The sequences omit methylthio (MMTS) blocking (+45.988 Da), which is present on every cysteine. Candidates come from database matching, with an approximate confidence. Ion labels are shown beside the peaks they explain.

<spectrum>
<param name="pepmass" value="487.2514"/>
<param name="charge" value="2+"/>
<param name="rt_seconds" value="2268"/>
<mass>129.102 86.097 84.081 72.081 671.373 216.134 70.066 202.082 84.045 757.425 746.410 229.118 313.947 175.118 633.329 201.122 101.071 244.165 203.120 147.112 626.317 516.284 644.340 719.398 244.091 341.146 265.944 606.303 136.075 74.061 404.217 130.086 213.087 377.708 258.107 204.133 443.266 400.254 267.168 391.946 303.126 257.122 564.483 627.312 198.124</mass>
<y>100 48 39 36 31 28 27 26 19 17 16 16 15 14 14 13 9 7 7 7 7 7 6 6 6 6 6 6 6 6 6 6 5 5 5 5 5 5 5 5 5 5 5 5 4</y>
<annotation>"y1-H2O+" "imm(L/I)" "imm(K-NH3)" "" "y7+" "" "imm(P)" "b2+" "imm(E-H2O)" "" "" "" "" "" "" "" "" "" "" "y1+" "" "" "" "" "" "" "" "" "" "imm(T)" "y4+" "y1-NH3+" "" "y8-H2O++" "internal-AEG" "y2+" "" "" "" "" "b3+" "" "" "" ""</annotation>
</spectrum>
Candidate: SNTPGLAEGK
Est. probability: 98%
Alternative assignments: none
PTMs: none; Elemental formula: C40H68N12O16; Monoisotopic mass: 972.4876 Da; Precursor mass error: +0.6 ppm; Bonds covered: 5 of 9; Protein: PHO85 cyclin-10 (PCL10, P53124); Organism: Saccharomyces cerevisiae; Observed mass: 972.488 Da

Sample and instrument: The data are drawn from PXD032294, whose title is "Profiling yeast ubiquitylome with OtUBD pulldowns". The sample originates from Saccharomyces cerevisiae. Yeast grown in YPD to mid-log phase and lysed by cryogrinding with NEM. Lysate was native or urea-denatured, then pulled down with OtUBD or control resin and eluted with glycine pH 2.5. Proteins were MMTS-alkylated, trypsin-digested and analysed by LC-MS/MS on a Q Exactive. Sample details: material: whole cell lysate, affinity pulldown eluate; medium: YPD; time: mid-exponential phase. Proteins were subjected to digestion with trypsin. The mass spectrometer was Q Exactive.